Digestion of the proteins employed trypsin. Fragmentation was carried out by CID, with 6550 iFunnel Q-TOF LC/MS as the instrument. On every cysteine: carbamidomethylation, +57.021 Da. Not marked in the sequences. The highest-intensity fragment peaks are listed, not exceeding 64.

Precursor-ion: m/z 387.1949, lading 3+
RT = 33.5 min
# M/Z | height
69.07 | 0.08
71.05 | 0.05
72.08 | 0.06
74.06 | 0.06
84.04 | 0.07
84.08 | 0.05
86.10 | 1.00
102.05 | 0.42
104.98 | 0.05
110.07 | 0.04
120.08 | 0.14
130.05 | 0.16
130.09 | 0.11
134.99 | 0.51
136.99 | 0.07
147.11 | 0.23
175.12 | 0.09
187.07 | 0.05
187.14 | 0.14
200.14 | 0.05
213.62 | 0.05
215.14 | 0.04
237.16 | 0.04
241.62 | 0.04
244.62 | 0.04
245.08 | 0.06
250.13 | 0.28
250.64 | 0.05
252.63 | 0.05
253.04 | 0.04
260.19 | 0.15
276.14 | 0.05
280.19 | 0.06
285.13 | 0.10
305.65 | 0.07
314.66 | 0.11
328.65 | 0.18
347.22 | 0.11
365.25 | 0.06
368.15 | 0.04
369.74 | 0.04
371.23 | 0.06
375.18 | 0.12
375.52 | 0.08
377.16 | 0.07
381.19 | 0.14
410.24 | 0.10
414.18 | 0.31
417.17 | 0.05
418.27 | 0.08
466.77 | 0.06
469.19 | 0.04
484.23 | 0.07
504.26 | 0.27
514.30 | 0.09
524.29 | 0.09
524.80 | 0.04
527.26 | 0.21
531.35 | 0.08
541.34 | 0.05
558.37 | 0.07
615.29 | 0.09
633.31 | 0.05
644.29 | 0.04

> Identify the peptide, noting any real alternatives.
FHELEDEIK (0.98)

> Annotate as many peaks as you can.
immonium L/I (86.10), immonium E (102.05), b(3) (414.18), y(4) (504.26), y(1) (147.11), b(4) (527.26), b(5)^2 (328.65), y(2) (260.19), prec-18^3 (381.19), immonium F (120.08), y(1)-17 (130.09), b(2) (285.13), y(5)-18 (615.29), immonium E-18 (84.04), b(6)-18^2 (377.16), int ED (245.08), y(3)-18 (371.23), y(1)^2 (74.06), y(4)^2 (252.63), y(5) (633.31), immonium K-17 (84.08), immonium H (110.07)